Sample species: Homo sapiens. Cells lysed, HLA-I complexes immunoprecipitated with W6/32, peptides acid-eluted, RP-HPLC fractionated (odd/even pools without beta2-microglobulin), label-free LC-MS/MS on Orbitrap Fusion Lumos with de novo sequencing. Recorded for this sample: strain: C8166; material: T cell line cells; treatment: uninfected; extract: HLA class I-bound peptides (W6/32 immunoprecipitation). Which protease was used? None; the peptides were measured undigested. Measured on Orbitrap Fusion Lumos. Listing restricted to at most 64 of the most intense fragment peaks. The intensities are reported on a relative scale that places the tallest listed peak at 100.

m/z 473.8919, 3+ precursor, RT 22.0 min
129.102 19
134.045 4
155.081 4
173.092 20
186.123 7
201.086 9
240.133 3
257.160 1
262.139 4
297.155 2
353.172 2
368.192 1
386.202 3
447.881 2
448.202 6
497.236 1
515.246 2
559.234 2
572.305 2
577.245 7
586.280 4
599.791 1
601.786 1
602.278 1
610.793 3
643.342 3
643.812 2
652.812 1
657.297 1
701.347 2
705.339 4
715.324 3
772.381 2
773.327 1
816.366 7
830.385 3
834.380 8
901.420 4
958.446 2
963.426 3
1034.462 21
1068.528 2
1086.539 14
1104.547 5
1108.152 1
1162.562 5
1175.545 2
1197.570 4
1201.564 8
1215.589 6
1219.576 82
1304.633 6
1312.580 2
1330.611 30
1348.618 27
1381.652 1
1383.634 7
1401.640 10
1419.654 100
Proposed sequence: AEGKAEEKEGEKD (99%)
Modifications: none
Theoretical neutral mass: 1418.6525 Da
Matched intensity: 76%
Backbone bonds with an ion: 12 of 12
Source protein: Brain acid soluble protein 1 (BASP1, P80723)
Taxon: Homo sapiens
Identified fragments:
129.102 19 ?
134.045 4 y1
155.081 4 ?
173.092 20 a2
186.123 7 int GK
201.086 9 b2
240.133 3 ?
257.160 1 int GKA
262.139 4 y2
297.155 2 ?
353.172 2 y6++
368.192 1 b4-H2O
386.202 3 b4
447.881 2 ?
448.202 6 y4
497.236 1 ?
515.246 2 b10++
559.234 2 y5-H2O
572.305 2 ?
577.245 7 y5
586.280 4 b6
599.791 1 ?
601.786 1 ?
602.278 1 ?
610.793 3 ?
643.342 3 ?
643.812 2 b12++
652.812 1 ?
657.297 1 ?
701.347 2 ?
705.339 4 y6
715.324 3 b7
772.381 2 ?
773.327 1 ?
816.366 7 y7-H2O
830.385 3 ?
834.380 8 y7
901.420 4 ?
958.446 2 ?
963.426 3 y8
1034.462 21 y9
1068.528 2 ?
1086.539 14 ?
1104.547 5 ?
1108.152 1 ?
1162.562 5 y10
1175.545 2 ?
1197.570 4 ?
1201.564 8 y11-H2O
1215.589 6 ?
1219.576 82 y11
1304.633 6 ?
1312.580 2 ?
1330.611 30 y12-H2O
1348.618 27 y12
1381.652 1 ?
1383.634 7 ?
1401.640 10 ?
1419.654 100 prec